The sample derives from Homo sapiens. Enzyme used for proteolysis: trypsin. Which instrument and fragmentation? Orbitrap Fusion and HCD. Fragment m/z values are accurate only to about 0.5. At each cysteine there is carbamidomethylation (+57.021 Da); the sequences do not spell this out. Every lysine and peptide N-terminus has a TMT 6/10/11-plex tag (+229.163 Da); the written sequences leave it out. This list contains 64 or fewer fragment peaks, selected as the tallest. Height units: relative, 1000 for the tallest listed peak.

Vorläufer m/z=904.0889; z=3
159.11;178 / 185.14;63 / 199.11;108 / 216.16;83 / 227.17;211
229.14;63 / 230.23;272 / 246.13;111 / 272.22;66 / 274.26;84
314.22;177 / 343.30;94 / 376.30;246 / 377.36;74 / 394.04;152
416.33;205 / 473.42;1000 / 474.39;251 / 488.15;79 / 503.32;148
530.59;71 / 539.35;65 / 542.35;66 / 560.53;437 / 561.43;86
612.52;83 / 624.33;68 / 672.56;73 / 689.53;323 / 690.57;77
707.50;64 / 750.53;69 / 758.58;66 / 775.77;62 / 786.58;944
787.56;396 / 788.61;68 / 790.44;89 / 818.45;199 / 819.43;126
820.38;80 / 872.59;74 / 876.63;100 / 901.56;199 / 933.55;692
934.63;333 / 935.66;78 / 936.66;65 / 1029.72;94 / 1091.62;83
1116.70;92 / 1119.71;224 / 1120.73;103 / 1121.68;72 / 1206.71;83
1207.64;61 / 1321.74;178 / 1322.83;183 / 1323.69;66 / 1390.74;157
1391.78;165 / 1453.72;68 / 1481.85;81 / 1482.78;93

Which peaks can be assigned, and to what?
473.42 y(2)
786.58 y(5)
933.55 b(5)
560.53 y(3)
787.56 y(5) iso1
934.63 b(5) iso1
689.53 y(4)
474.39 y(2) iso1
376.30 y(1)
1119.71 b(6) or b(16)^2
416.33 b(1)
901.56 y(6)
818.45 b(4)
1322.83 b(8) iso1
1321.74 b(8)
159.11 W immonium
394.04 y(5)^2
503.32 b(2)
819.43 b(4) iso1
1029.72 y(7)
1482.78 b(9) iso1
1116.70 y(8)
790.44 a(4)
561.43 y(3) iso1
1206.71 b(7)
1091.62 a(6)
1481.85 b(9)
690.57 y(4) iso1
377.36 y(1) iso1
672.56 y(4)-17
542.35 y(3)-18
1207.64 b(7) iso1

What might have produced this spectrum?
WSWEDWSDCLSQDPESPK
Est. probability: 99%

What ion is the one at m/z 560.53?
m/z 560.53 is due to y(3), that is, the last 3 residues (SPK), charge 1+.

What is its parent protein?
Nuclear cap-binding protein subunit 1 (NCBP1, Q09161), residues 428 to 445.

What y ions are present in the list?
y1, y2, y3, y4, y5, y6, y7 and y8.